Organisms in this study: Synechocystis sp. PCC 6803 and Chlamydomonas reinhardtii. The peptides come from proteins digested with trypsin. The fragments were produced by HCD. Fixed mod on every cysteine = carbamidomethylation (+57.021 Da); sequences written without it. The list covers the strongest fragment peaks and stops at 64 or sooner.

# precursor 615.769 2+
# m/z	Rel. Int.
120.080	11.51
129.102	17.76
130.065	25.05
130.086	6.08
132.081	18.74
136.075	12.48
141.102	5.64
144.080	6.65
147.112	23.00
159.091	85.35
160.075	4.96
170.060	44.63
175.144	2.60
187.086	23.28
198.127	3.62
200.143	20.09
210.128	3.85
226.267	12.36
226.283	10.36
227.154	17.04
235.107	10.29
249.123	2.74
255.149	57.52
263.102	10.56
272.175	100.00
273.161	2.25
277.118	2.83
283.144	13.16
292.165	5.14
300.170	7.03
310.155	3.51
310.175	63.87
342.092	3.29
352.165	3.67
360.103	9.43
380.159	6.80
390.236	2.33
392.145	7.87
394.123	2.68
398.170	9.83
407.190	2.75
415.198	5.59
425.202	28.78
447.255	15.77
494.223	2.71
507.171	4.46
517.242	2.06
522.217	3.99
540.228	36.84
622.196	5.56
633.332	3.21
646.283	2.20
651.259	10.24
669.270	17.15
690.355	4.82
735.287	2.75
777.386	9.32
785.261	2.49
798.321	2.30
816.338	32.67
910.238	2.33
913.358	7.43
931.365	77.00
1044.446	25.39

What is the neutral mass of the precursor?
Using (m/z − 1.00728) × 2, the mass is 1229.523 Da.

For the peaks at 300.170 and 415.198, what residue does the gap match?
Spacing 115.028 -> aspartate (D), residue mass 115.027.

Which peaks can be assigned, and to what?
120.080 [F immonium]; 129.102 [y1-18]; 130.086 [y1-17]; 136.075 [Y immonium]; 147.112 [y1]; 159.091 [W immonium]; 235.107 [internal DF-28]; 249.123 [internal FE-28]; 263.102 [internal DF]; 272.175 [a2]; 277.118 [internal FE]; 292.165 [y2-18]; 300.170 [b2]; 310.175 [y2]; 342.092 [internal EN[Deamidated]D-18]; 360.103 [internal EN[Deamidated]D]; 392.145 [internal DFE]; 394.123 [internal N[Deamidated]DY]; 407.190 [y3-18]; 415.198 [b3]; 425.202 [y3]; 507.171 [internal DFEN[Deamidated]]; 522.217 [y4-18]; 540.228 [y4]; 651.259 [y5-18]; 669.270 [y5]; 798.321 [y6-18]; 816.338 [y6]; 913.358 [y7-18]; 931.365 [y7]; 1044.446 [y8]

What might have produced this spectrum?
WIDFEN[Deamidated]DYK (secure, 99%)